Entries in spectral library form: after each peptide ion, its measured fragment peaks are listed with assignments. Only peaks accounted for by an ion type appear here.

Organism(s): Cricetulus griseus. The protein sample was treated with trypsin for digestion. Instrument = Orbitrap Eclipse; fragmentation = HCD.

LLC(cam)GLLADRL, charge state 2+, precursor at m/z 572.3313
> 132.102 89 (y1)
> 133.043 330 (immonium C(cam))
> 199.180 654 (a2)
> 218.059 132 (internal C(cam)G)
> 227.175 257 (b2)
> 288.203 116 (y2)
> 331.144 246 (internal LC(cam)G)
> 387.203 64 (b3)
> 403.230 87 (y3)
> 444.229 156 (b4)
> 459.250 159 (y8++)
> 474.266 406 (y4)
> 587.352 472 (y5)
> 700.437 144 (y6)
> 757.456 633 (y7)
> 917.485 1000 (y8)
Reliability: almost certain

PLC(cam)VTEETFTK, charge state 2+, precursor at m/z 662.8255
> 147.113 305 (y1)
> 183.149 1000 (a2)
> 211.144 430 (b2)
> 248.160 168 (y2)
> 371.173 467 (b3)
> 496.275 119 (y4)
> 625.322 116 (y5)
> 855.416 653 (y7)
> 954.475 341 (y8)
> 1096.493 116 (y9-H2O)
> 1114.500 759 (y9)
> 1227.589 185 (y10)
> 1228.583 225 (y10 13C)
Reliability: almost certain

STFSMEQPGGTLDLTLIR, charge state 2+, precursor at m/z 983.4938
> 175.118 51 (y1)
> 189.087 34 (b2)
> 219.079 36 (internal SM)
> 318.145 61 (b3-H2O)
> 336.154 27 (b3)
> 389.150 50 (internal MEQ)
> 405.177 75 (b4-H2O)
> 423.189 82 (b4)
> 476.179 25 (internal SMEQ)
> 502.331 34 (y4)
> 536.218 40 (b5-H2O)
> 615.420 61 (y5)
> 633.359 25 (y12-H2O++)
> 665.255 31 (b6-H2O)
> 683.265 49 (b6)
> 843.522 29 (y7)
> 965.399 76 (b9)
> 1058.615 66 (y10)
> 1155.669 1000 (y11)
> 1283.723 125 (y12)
> 1412.765 106 (y13)
Reliability: almost certain

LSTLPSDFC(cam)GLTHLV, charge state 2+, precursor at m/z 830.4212
> 173.128 46 (a2)
> 183.113 50 (b2-H2O)
> 185.092 31 (internal PS)
> 187.144 89 (internal TL-CO)
> 197.129 26 (internal TL-H2O)
> 201.123 96 (b2)
> 215.139 33 (internal TL)
> 231.171 25 (y2)
> 284.160 908 (b3-H2O)
> 300.119 54 (internal PSD)
> 302.171 216 (b3)
> 368.230 77 (y3)
> 387.259 109 (a4)
> 397.245 141 (b4-H2O)
> 415.254 40 (b4)
> 469.276 57 (y4)
> 623.298 333 (y11++)
> 639.376 84 (y6)
> 679.841 31 (y12++)
> 799.417 80 (y7)
> 946.486 78 (y8)
> 1061.515 64 (y9)
> 1148.538 106 (y10)
> 1227.588 82 (y11-H2O)
> 1245.592 1000 (y11)
> 1358.682 49 (y12)
> 1459.743 34 (y13)
Reliability: almost certain

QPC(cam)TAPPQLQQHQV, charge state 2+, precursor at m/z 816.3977
> 208.108 95 (b2-H2O)
> 209.093 35 (b2-NH3)
> 228.136 39 (y2-H2O)
> 266.127 43 (internal QH)
> 323.173 25 (internal PPQ)
> 369.123 87 (b3-NH3)
> 383.204 88 (y3)
> 386.152 28 (b3)
> 436.261 33 (internal PPQL)
> 470.172 87 (b4-NH3)
> 511.261 33 (y4)
> 529.281 31 (y9-NH3++)
> 537.787 324 (y9++)
> 540.223 94 (b5-H2O)
> 541.220 37 (b5-NH3)
> 558.242 34 (b5)
> 564.319 31 (internal PPQLQ)
> 639.326 42 (y5)
> 684.826 73 (b12-H2O++)
> 692.379 48 (internal PPQLQQ)
> 748.854 111 (b13-H2O++)
> 752.378 74 (y13++)
> 757.877 34 (b13++)
> 807.394 621 (prec-H2O++)
> 862.400 27 (b8-H2O)
> 863.429 31 (y7-NH3)
> 975.494 42 (b9-H2O)
> 977.511 123 (y8)
> 1057.530 74 (y9-NH3)
> 1074.564 1000 (y9)
> 1103.551 38 (b10-H2O)
> 1145.597 82 (y10)
> 1231.581 79 (b11-H2O)
> 1246.669 29 (y11)
> 1368.678 28 (b12-H2O)
> 1406.695 60 (y12)
Reliability: almost certain